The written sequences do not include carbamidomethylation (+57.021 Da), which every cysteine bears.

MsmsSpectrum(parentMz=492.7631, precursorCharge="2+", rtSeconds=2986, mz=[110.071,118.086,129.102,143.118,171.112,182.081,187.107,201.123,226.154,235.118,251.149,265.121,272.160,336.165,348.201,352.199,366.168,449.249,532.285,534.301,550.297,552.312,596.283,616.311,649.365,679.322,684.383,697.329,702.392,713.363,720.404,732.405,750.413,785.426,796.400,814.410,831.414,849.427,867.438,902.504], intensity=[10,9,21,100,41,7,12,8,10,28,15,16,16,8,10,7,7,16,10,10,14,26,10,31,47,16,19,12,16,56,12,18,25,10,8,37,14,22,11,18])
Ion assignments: [(118.086, "y1 +V"), (265.121, "y2 +M(+15.99)"), (366.168, "y3 +T"), (616.311, "y5 +HL"), (713.363, "y6 +P"), (814.410, "y7 +T"), (171.112, "b2 +GL"), (272.160, "b3 +T"), (720.404, "b7"), (867.438, "b8 +M(+15.99)"), (201.123, "y2-CH4SO"), (552.312, "y5-CH4SO"), (649.365, "y6-CH4SO"), (750.413, "y7-CH4SO"), (796.400, "y7-H2O"), (702.392, "b7-H2O"), (849.427, "b8-H2O"), (143.118, "a2"), (235.118, "internal-PH"), (251.149, "internal-HL"), (336.165, "internal-TPH"), (348.201, "internal-PHL"), (352.199, "internal-HLT"), (449.249, "internal-LTPH"), (596.283, "internal-PHLTM(+15.99)"), (110.071, "imm. H")]
Ranking: {"GLTPHLTM(+15.99)V": "99%"}
Mods: oxidation on M8 | Elemental formula: C43H73N11O13S | Mass error: +0.7 ppm | Matched intensity: 76% | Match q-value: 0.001 | Protein: Phosphatidylinositol 4,5-bisphosphate 3-kinase catalytic subunit delta isoform (PIK3CD, O00329) | Protein positions: 269-277 | Measured neutral mass: 983.512 Da

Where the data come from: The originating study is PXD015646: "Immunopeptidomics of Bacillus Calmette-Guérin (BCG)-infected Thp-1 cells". Conditions of this sample: organism: Homo sapiens infected with Mycobacterium bovis BCG; strain: THP-1; material: macrophage-like cells (PMA-differentiated); treatment: infection with BCG-GFP; extract: HLA class I-bound peptides (W6/32 immunoprecipitation); fraction: pooled even HPLC fractions. These are peptides measured without any protease digest. Analysis was carried out on Orbitrap Fusion Lumos.